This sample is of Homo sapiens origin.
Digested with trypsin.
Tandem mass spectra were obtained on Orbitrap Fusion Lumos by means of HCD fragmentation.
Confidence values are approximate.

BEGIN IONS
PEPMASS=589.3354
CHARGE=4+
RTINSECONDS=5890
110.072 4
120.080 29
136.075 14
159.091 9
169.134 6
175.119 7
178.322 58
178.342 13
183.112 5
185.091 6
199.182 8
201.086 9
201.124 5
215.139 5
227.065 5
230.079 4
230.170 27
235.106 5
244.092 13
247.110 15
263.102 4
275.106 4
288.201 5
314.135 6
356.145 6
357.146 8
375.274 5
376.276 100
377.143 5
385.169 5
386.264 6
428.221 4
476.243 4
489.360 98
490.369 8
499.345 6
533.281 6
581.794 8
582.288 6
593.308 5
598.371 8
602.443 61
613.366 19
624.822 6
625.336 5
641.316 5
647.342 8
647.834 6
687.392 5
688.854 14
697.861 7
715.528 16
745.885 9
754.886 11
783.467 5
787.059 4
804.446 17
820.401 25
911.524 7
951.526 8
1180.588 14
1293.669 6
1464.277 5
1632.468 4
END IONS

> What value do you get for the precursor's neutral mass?
In daltons, 2353.312, from (m/z − 1.00728) × 4.

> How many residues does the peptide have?
A total of 16 residues.

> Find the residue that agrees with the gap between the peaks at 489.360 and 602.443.
A difference of 113.083 is observed; it matches leucine or isoleucine (L/I), residue mass 113.084.

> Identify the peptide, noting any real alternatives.
#1 MK(+229.16)LSDFNDITNMLLLK(+229.16) - 99%

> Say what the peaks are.
376.276  y1
489.360  y2
602.443  y3
120.080  immonium F
230.170  intact tag
820.401  b12++
804.446  b5
715.528  y4
688.854  b10-H2O++
1180.588  b8
754.886  b11++
745.885  b11-H2O++
581.794  b8-H2O++
647.342  b9++
951.526  b6
697.861  b10++
582.288  b8-NH3++
1293.669  b9
533.281  b7++
201.124  int LS
215.139  int IT
183.112  int LS-H2O
235.106  int DF-CO
377.143  int DFN
230.079  int ND
263.102  int DF

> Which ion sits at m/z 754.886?
The signal at m/z 754.886 is annotated b11++: the first 11 residues (MKLSDFNDITN), charge 2+.